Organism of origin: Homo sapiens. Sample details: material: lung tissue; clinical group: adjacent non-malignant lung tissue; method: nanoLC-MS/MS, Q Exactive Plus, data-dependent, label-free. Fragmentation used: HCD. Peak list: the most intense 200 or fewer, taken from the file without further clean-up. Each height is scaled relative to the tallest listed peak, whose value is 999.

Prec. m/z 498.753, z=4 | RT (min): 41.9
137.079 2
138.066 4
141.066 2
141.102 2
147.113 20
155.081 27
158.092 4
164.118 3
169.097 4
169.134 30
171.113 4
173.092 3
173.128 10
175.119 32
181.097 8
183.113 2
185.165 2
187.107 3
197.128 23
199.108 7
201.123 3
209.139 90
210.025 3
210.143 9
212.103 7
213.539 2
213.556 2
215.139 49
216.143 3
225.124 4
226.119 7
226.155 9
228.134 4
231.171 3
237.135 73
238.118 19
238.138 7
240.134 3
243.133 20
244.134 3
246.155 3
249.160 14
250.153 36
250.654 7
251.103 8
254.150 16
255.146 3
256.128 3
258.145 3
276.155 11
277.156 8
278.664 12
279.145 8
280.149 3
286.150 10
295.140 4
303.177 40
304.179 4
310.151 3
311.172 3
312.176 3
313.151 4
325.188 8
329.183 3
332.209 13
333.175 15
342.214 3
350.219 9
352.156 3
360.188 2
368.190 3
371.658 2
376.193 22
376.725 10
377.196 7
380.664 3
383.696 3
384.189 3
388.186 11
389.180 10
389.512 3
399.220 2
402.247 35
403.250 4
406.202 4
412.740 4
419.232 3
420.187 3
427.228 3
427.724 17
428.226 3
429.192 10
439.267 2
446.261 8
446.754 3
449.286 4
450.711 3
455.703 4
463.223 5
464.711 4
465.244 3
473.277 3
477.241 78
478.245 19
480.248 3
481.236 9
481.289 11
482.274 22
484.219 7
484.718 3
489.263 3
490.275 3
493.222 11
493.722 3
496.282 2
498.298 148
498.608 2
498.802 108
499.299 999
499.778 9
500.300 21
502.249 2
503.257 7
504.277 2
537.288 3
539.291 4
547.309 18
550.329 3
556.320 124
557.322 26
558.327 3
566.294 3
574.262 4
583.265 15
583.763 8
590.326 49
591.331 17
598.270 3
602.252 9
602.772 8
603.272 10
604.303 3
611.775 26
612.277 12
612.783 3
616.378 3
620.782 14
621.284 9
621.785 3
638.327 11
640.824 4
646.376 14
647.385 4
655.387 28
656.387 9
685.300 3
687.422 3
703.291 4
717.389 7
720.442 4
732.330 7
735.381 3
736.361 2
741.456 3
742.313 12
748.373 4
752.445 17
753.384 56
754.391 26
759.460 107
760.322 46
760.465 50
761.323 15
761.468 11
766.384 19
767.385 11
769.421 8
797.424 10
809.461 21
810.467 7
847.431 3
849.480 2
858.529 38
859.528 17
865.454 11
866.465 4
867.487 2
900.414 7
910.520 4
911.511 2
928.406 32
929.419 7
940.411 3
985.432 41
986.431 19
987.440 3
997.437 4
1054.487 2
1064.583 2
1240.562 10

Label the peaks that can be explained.
556.320: y6, 760.322: b8, 985.432: b11, 303.177: y3, 250.153: y5(2+), 402.247: y4, 175.119: y1, 928.406: b10, 655.387: y7, 611.775: b14-18(2+), 557.322: y6 iso1, 482.274: y5-17, 809.461: y9, 238.118: internal TGP-18, 986.431: b11 iso1, 752.445: y8, 254.150: internal GPV, 583.265: b13-18(2+), 761.323: b8 iso1, 620.782: b14(2+), 612.277: b14-18(2+) iso1, 278.664: y6(2+), 742.313: b8-18, 493.222: b11(2+), 1240.562: b14, 286.150: y3-17, 376.725: y8(2+), 429.192: b9(2+), 656.387: y7 iso1, 621.284: b14(2+) iso1, 602.252: b6, 583.763: b13-18(2+) iso1, 325.188: internal PVGA, 226.119: internal GPA, 250.654: y5(2+) iso1, 732.330: a8, 810.467: y9 iso1, 484.219: b11-18(2+), 900.414: a10, 539.291: y6-17, 574.262: a6, 910.520: y10, 403.250: y4 iso1, 158.092: y1-17, 313.151: internal GPTG, 304.179: y3 iso1, 464.711: b10(2+), 455.703: b10-18(2+), 228.134: internal VGA, 493.722: b11(2+) iso1, 987.440: b11 iso2, 380.664: b8(2+), 484.718: b11-18(2+) iso1, 446.754: y10-18(2+), 311.172: internal GPVG, 558.327: y6 iso2, 621.785: b14(2+) iso2, 256.128: internal TGP, 352.156: b7(2+), 420.187: b9-18(2+), 246.155: y2, 612.783: b14-18(2+) iso2, 371.658: b8-18(2+), 1064.583: y12

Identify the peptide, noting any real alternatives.
#1 SGDRGETGPAGPTGPVGPVGAR (0.99)

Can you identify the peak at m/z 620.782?
It is b14(2+) at m/z 620.782: the first 14 residues (SGDRGETGPAGPTG), charge 2+.

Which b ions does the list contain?
b6, b7, b8, b9, b10, b11 and b14.